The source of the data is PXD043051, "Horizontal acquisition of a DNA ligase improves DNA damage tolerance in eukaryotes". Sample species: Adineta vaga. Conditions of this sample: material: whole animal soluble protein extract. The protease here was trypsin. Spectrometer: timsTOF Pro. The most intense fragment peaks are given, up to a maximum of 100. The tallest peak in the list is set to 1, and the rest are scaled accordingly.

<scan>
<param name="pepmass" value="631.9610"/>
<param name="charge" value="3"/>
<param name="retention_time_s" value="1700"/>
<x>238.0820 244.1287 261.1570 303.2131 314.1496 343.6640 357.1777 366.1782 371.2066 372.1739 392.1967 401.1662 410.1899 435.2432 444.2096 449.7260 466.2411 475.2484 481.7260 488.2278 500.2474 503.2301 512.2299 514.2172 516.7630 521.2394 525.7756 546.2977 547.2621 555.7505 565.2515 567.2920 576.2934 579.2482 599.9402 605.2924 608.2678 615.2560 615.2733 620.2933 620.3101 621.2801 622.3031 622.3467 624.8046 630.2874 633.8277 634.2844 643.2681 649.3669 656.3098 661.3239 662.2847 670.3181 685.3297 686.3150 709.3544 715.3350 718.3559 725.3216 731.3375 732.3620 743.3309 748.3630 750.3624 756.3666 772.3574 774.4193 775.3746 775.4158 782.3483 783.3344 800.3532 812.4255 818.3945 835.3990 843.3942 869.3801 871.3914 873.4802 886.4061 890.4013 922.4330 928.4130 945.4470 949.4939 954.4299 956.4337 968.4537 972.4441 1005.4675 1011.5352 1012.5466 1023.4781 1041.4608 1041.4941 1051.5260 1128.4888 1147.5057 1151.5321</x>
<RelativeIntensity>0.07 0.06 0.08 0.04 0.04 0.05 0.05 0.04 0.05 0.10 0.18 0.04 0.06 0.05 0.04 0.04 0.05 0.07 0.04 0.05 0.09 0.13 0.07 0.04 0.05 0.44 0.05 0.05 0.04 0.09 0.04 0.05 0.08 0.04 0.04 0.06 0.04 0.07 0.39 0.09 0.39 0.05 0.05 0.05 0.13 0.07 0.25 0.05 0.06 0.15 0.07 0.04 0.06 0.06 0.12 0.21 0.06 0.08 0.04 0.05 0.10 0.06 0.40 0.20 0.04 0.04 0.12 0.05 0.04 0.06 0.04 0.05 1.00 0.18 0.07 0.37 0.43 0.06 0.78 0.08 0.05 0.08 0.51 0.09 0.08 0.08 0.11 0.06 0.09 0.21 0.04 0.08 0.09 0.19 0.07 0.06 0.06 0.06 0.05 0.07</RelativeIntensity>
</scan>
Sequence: DRLDDAGGATSSQVEMNK, 99%
Chemical formula: C74H124N24O32S; Calculated monoisotopic mass: 1892.8534 Da; Precursor error: +4.1 ppm; Matched intensity: 62%; Cleavages seen: 13 of 17; Precursor neutral mass: 1892.861 Da; Residues the ladder does not order: D1-D4, N17-K18
Explained peaks: b8 = 800.3532; b9 = 871.3914; y8 = 922.4330; y4 = 521.2394; a9 = 843.3942; b7 = 743.3309; b5 = 615.2733; y5 = 620.3101; y7 = 835.3990; b6 = 686.3150; b10 = 972.4441; y6 = 748.3630; y9 = 1023.4781; y3 = 392.1967; y4-H2O = 503.2301; a8 = 772.3574; b10-H2O = 954.4299; y6-NH3 = 731.3375; b7++ = 372.1739; b4 = 500.2474; a7 = 715.3350; y2 = 261.1570; b11-H2O = 1041.4608; y11 = 1151.5321; y2-NH3 = 244.1287; b12-H2O = 1128.4888; internal QVE = 357.1777; b6++ = 343.6640; b7-H2O = 725.3216; b8-NH3 = 783.3344; internal SQVE = 444.2096; y6-NH3++ = 366.1782; b8-H2O = 782.3483; y9-H2O = 1005.4675; b12-NH3++ = 565.2515